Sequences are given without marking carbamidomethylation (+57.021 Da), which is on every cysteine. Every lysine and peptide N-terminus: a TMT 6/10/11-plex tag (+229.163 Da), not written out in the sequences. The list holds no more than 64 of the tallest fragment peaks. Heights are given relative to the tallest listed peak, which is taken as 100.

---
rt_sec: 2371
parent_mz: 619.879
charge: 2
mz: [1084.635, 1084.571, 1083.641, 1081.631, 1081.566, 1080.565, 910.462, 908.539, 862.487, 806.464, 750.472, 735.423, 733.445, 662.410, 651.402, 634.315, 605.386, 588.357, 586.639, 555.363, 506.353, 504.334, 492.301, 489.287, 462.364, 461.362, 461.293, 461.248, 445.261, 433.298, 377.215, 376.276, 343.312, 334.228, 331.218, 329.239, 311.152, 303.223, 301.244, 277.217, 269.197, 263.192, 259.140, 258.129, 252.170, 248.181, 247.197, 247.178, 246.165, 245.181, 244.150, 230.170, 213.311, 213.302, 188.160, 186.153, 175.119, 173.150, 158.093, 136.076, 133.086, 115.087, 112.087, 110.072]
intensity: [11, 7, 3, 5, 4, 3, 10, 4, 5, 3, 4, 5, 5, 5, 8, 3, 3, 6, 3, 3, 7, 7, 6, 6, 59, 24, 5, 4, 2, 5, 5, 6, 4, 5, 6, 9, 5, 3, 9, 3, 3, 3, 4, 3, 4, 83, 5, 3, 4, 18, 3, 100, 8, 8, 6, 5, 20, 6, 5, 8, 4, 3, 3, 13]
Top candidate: TGTVFAGK
Match probability: 90%
Mods: only the fixed ones
Chemical formula: C51[13C]8H97N11[15N]2O15
Monoisotopic mass: 1237.7436 Da
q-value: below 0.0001
Species: Synechococcus elongatus
Observed mass: 1237.743 Da
Order taken from the database: G2-T3
Peak labels: 230.170 -> whole tag | 303.223 -> a1 | 331.218 -> b1 | 376.276 -> y1 | 433.298 -> y2 | 461.293 -> a3 | 489.287 -> b3 | 504.334 -> y3 | 588.357 -> b4 | 651.402 -> y4 | 733.445 -> y5-NH3 | 735.423 -> b5 | 750.472 -> y5 | 806.464 -> b6 | 908.539 -> y7
Likely co-fragmented peptide: VYLGAETTR, charge 2, m/z 619.85; its peaks: 175.119 -> y1 | 377.215 -> y3 | 492.301 -> b2 | 605.386 -> b3 | 634.315 -> y6 | 662.410 -> b4 | 862.487 -> b6 | 910.462 -> y8

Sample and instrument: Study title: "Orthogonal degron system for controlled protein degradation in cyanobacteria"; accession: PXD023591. Material from Synechococcus elongatus PCC 7942 = FACHB-805 was analysed. Conditions of this sample: strain: PCC 7942; method: TMT labelling, nanoLC-MS/MS Q Exactive HF-X, HCD DDA; mixed conditions: uninduced, 2 h induced, 4 h induced degron system (3 replicates each). The sample was digested using trypsin.